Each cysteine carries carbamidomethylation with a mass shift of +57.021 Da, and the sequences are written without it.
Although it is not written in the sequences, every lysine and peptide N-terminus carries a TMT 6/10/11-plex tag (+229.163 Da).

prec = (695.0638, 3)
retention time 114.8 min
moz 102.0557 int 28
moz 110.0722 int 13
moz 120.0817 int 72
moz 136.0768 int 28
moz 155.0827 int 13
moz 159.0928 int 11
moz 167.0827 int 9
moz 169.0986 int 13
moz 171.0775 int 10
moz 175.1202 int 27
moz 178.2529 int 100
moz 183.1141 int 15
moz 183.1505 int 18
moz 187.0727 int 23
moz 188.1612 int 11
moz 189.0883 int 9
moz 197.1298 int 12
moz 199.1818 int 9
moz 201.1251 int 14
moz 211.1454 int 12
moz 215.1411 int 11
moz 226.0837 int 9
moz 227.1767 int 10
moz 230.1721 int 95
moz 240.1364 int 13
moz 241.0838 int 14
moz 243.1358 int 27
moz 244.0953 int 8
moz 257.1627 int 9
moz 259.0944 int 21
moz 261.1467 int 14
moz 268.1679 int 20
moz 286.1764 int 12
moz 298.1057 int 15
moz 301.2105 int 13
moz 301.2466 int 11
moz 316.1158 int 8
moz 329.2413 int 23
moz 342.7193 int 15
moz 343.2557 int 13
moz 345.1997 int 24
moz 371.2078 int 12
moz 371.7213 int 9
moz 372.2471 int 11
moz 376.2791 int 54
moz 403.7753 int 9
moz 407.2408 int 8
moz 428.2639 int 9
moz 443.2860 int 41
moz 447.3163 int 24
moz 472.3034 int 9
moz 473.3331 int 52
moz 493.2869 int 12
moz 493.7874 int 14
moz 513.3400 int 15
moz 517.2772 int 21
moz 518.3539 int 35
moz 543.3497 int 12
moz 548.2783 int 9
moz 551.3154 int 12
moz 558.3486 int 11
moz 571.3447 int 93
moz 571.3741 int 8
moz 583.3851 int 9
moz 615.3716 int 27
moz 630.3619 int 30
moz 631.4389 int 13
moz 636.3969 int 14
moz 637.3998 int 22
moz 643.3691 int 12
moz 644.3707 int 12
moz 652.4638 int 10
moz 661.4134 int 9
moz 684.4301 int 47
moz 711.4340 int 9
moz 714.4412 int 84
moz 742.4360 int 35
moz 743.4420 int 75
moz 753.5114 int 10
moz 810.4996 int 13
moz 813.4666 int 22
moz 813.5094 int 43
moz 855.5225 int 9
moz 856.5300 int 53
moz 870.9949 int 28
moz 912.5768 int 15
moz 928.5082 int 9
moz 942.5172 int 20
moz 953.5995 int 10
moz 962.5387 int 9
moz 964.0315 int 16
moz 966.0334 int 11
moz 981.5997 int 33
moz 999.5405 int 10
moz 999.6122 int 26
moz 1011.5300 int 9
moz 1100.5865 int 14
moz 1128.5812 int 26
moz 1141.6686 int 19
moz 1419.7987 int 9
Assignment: AAAQLQ[+0.9840]EGEVLLLENVR
Estimated confidence: 99%
Modified residues: deamidation on Q6 | Molecular formula: C88[13C]4H156N23[15N]O30 | Explained intensity: 33% | Bond coverage: 14 of 16 | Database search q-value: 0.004 | Organism: Desulfitobacterium hafniense | Measured neutral mass: 2082.170 Da
Matched peaks: {"y1": 175.12, "y4": 517.28, "y5": 630.36, "y6": 743.44, "y7": 856.53, "y10": 1141.67, "b1": 301.21, "b2": 372.25, "b3": 443.29, "b4": 571.34, "b5": 684.43, "b6": 813.47, "b7": 942.52, "b8": 999.54, "b9": 1128.58, "y2-NH3": 257.16, "y3-NH3": 371.21, "a4": 543.35, "a9": 1100.59, "int(Q[+0.9840]EG-H2O)": 298.11, "int(Q[+0.9840]EG)": 316.12, "Imm-E": 102.06, "cleaved tag": 230.17}

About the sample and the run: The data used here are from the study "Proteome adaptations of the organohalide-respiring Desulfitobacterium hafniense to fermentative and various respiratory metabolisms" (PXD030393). Biological source: Desulfitobacterium hafniense DCB-2. The sample: strain: DCB-2; material: cells; extract: OFF-Gel peptide fraction; fraction: 01. Enzyme used for proteolysis: trypsin. Spectra from Orbitrap Fusion Lumos, fragmentation method HCD.